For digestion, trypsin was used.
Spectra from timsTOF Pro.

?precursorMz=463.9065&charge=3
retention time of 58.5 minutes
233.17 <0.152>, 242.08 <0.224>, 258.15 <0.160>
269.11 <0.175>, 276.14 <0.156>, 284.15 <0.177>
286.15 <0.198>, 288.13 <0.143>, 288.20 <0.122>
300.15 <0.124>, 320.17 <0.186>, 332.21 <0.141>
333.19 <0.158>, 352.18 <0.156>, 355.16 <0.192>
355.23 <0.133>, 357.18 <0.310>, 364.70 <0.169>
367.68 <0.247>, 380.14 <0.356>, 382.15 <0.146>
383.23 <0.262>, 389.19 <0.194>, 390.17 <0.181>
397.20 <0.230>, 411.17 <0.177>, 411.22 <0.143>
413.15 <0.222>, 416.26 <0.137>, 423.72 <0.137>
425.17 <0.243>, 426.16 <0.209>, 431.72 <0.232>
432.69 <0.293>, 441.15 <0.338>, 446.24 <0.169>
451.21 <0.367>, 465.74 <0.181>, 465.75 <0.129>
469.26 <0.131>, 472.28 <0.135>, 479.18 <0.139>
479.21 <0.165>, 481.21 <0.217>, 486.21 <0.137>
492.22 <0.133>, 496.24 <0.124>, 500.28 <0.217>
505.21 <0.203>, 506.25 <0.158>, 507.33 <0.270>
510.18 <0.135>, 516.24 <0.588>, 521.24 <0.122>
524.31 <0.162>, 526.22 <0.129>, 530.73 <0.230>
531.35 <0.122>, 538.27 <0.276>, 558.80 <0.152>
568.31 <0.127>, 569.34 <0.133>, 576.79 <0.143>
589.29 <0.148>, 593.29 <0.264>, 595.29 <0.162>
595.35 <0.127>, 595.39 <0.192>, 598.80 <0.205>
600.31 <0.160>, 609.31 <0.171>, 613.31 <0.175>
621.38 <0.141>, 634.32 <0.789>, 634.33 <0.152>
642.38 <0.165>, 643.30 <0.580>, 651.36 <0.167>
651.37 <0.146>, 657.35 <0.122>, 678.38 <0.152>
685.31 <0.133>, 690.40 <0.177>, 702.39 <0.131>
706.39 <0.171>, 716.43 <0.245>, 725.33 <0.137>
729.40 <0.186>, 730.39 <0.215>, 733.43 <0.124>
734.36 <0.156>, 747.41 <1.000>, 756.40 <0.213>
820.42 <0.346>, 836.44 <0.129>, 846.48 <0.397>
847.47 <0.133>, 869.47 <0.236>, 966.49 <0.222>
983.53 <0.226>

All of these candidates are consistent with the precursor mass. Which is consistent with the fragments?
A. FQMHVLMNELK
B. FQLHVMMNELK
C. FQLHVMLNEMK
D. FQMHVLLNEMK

D; FQMHVLLNEMK. b and y ions with a match: 7 for A, 3 for B, 6 for C and 9 for D.

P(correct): 99%
Assigned peaks: y4 at 521.24, y5 at 634.32, y6 at 747.41, y7 at 846.48, b2 at 276.14, b5 at 643.30, b6 at 756.40, b7 at 869.47, b8 at 983.53, y3-H2O at 389.19, y3-NH3 at 390.17, y6-H2O at 729.40, y6-NH3 at 730.39, b4-H2O at 526.22, b8-NH3 at 966.49, b10-H2O 2+ at 613.31, internal-LNE at 357.18, internal-QMHV at 496.24